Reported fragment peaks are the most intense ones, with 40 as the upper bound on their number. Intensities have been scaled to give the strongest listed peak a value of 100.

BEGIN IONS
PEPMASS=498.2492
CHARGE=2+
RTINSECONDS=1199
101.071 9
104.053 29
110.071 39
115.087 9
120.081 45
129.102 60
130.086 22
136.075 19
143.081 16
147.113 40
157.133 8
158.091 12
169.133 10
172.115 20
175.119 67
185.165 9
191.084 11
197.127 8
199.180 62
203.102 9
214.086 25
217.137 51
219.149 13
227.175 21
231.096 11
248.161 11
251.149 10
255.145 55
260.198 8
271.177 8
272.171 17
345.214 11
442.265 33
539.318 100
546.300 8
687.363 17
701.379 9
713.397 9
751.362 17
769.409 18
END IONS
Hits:
1. MLM(+15.99)QDLTK | 90%
PTMs: oxidation on M3
Formula: C41H74N10O14S2
Monoisotopic mass: 994.4827 Da
Error: +1.1 ppm
Explained intensity: 27%
Bonds covered: 3 of 7
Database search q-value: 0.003
Precursor neutral mass: 994.484 Da
Order not fixed by the main ion series: M1-L2, M3-L6
Assignments:
101.071	imm Q
104.053	imm M
129.102	y1-H2O
130.086	y1-NH3
147.113	y1
217.137	a2
248.161	y2
687.363	y6-CH4SO
751.362	y6
Apparently also in the isolation window: LLTEPPPTK [z=2] - b2 227.175, y3 345.214, y4 442.265, y5 539.318, y7 769.409

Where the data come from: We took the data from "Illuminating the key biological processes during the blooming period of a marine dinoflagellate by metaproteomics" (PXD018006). The sample derives from Prorocentrum donghaiense. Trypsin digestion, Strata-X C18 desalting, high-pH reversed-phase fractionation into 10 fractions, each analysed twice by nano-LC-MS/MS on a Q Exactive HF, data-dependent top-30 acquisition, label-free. Conditions of this sample: material: cells (field phytoplankton); setting: coastal sea, dinoflagellate bloom area; extract: tryptic peptides, high-pH reversed-phase fraction. Protein digestion was performed with trypsin. Fragmentation was carried out by HCD, with Q Exactive HF as the instrument.